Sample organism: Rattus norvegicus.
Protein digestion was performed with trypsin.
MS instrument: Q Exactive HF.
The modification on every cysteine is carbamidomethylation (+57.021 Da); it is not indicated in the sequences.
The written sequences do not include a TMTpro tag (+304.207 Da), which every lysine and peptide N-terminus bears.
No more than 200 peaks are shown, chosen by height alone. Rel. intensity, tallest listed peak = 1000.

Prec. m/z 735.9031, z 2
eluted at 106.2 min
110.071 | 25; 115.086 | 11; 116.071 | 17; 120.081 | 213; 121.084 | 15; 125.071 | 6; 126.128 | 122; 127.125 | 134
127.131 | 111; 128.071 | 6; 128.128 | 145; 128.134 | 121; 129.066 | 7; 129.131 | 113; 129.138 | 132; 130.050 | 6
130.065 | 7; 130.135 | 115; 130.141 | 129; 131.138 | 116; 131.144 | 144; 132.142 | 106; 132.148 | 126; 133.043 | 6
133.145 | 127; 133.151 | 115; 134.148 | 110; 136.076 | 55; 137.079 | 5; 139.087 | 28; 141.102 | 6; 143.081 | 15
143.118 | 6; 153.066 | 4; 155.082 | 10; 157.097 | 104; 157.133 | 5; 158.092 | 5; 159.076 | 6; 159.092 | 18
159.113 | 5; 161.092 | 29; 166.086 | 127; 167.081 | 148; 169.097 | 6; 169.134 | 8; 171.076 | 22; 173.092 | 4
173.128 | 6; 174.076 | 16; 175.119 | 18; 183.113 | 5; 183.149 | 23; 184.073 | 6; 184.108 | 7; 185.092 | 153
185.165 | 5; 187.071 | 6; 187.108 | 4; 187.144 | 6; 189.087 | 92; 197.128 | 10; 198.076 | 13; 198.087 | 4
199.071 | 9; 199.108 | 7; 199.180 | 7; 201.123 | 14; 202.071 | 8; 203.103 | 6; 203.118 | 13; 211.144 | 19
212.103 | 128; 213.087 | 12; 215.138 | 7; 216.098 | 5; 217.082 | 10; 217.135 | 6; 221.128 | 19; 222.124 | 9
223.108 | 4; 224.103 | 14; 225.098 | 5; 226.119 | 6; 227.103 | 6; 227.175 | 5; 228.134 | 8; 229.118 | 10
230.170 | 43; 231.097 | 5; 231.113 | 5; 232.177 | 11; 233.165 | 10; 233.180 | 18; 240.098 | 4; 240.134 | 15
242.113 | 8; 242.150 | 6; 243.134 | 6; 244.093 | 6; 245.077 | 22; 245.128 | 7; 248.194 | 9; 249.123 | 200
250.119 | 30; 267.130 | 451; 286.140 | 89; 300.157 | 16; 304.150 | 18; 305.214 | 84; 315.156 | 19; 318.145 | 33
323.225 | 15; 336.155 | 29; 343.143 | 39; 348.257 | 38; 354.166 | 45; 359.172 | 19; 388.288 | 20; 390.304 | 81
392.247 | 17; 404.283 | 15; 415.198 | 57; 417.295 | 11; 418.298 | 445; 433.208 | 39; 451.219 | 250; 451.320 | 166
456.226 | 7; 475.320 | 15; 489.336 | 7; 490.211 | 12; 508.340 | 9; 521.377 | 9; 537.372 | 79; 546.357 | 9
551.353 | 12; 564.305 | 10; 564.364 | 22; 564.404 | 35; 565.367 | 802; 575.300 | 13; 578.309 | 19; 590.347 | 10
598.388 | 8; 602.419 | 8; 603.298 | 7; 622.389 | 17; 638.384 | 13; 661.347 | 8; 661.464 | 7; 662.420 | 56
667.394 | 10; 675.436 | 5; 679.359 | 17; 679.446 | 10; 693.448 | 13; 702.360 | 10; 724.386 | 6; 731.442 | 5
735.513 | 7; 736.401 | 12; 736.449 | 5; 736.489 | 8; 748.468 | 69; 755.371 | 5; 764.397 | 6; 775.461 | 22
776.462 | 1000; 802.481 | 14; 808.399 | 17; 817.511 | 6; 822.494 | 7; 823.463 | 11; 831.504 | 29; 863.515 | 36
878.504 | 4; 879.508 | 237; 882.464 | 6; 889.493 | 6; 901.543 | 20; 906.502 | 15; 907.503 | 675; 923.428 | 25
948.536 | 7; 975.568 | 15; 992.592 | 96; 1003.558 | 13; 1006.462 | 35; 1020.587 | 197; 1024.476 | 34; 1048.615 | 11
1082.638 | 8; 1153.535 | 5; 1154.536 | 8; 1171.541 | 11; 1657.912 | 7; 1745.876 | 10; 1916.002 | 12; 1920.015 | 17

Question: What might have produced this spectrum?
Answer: LFPNMLPSTF
P(correct): 99%

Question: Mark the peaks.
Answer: 120.081 F immonium, 121.084 F immonium isotope, 126.128 reporter ion, 127.125 reporter ion, 127.131 reporter ion, 128.128 reporter ion, 128.134 reporter ion, 129.131 reporter ion, 129.138 reporter ion, 130.135 reporter ion, 130.141 reporter ion, 131.138 reporter ion, 131.144 reporter ion, 132.142 reporter ion, 132.148 reporter ion, 133.145 reporter ion, 133.151 reporter ion, 134.148 reporter ion, 157.097 PS-CO internal, 161.092 ST-CO internal, 166.086 y1, 167.081 PS-H2O internal, 171.076 ST-H2O internal, 183.149 LP-CO internal, 184.108 PN-CO internal, 185.092 PS internal, 189.087 ST internal, 211.144 LP internal, 212.103 PN internal, 217.135 FP-CO internal, 245.128 FP internal, 249.123 y2-H2O, 286.140 PST internal, 305.214 intact tag, 336.155 y3-H2O, 343.143 PNM internal, 354.166 y3, 359.172 FPN internal, 390.304 a1, 418.298 b1, 433.208 y4-H2O, 451.219 y4, 456.226 PNML internal, 490.211 FPNM internal, 537.372 a2, 564.305 y5, 565.367 b2, 662.420 b3, 748.468 a4, 776.462 b4, 879.508 a5, 889.493 b5-H2O, 907.503 b5, 992.592 a6, 1003.558 b6-NH3, 1020.587 b6

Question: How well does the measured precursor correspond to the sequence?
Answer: Theoretical m/z = 735.9029, thus error = +0.2 ppm.